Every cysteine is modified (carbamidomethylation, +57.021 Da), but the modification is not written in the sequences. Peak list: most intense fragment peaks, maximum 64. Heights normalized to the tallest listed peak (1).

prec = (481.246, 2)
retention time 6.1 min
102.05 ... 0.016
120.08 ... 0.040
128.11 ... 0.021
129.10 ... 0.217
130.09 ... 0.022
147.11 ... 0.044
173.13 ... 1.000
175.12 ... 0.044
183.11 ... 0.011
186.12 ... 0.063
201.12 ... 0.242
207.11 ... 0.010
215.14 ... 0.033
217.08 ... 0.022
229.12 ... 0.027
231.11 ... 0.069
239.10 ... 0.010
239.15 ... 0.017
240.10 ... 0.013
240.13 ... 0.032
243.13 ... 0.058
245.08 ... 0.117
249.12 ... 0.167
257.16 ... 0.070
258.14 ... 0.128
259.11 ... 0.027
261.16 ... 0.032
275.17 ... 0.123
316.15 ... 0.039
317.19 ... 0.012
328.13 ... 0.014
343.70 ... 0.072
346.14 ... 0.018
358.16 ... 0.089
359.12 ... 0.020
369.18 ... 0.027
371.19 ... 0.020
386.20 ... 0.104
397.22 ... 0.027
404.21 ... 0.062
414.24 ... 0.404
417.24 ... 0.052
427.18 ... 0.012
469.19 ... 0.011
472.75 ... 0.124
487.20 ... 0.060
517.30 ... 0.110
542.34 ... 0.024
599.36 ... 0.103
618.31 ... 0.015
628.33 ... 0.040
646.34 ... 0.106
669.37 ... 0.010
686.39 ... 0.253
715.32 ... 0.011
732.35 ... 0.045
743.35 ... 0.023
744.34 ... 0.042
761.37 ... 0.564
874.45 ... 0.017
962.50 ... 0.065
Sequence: SLDELEQK
Assignment confidence: 0.99
Modified residues: none; Formula: C40H68N10O17; Matched intensity: 65%; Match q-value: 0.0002; Order not fixed by the main ion series: none
Peak labels: Imm-E = 102.05 | y1-H2O = 129.10 | y1-NH3 = 130.09 | y1 = 147.11 | a2 = 173.13 | b2-H2O = 183.11 | b2 = 201.12 | internal EL-CO = 215.14 | internal DE-CO = 217.08 | internal LD = 229.12 | internal EL = 243.13 | internal DE = 245.08 | y2-H2O = 257.16 | y2-NH3 = 258.14 | y2 = 275.17 | b3 = 316.15 | internal LDE = 358.16 | internal LEQ = 371.19 | y3-H2O = 386.20 | y3 = 404.21 | b4-H2O = 427.18 | internal DELE = 487.20 | y4 = 517.30 | y5-H2O = 628.33 | y5 = 646.34 | y6-H2O = 743.35 | y6-NH3 = 744.34 | y6 = 761.37 | y7 = 874.45

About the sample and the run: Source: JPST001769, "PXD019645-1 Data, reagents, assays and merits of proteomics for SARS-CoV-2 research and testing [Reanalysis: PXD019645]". Cleavage enzyme: trypsin. Acquisition was done on Orbitrap Fusion Lumos.